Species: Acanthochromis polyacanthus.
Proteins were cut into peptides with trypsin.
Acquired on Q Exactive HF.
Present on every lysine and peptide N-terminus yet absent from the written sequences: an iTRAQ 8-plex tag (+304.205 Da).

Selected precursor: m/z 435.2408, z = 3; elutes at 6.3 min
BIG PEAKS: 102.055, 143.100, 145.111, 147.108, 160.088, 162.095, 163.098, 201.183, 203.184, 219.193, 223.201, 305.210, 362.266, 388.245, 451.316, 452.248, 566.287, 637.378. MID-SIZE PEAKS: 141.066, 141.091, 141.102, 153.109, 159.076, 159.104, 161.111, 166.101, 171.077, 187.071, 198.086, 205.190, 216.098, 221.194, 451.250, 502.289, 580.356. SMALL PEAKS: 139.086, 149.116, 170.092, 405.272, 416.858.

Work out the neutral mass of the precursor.
Computed: 1302.701 Da. Method: (m/z − 1.00728) × 3.

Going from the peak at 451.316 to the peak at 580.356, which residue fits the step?
Measured gap 129.040 versus residue mass 129.043: a match to glutamate (E).

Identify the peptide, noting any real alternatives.
1) M(+15.99)SAGGEK 0.95

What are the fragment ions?
- imm(E), 102.055
- cleaved tag, 305.210
- y1, 451.316
- b1, 452.248
- y2, 580.356
- y3, 637.378

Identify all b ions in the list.
b1.

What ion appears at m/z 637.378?
Peak m/z 637.378 -> y3: the last 3 residues (GEK), charge 1+.

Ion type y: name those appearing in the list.
y1, y2 and y3.

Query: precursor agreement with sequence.
Expected m/z 435.2427; deviation -4.4 ppm.